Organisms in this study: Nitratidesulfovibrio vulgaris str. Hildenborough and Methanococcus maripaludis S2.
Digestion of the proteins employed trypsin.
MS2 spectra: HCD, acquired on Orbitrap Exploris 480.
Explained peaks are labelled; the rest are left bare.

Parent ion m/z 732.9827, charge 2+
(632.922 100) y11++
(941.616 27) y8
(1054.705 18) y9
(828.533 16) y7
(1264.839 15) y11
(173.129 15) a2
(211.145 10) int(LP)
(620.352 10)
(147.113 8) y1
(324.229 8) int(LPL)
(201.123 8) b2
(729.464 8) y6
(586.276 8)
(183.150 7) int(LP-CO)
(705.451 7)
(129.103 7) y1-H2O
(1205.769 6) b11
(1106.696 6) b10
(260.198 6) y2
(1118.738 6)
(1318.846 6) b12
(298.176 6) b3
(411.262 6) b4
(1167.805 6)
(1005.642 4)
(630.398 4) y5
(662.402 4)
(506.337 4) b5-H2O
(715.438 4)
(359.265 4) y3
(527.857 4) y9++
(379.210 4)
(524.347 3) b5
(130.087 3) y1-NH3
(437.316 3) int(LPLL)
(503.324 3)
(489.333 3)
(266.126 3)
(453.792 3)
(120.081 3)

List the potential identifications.
SLPLLLVVRDVLK (0.99)

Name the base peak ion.
The peak at m/z 632.922 is the ion y11++, which here means the last 11 residues (PLLLVVRDVLK), charge 2+.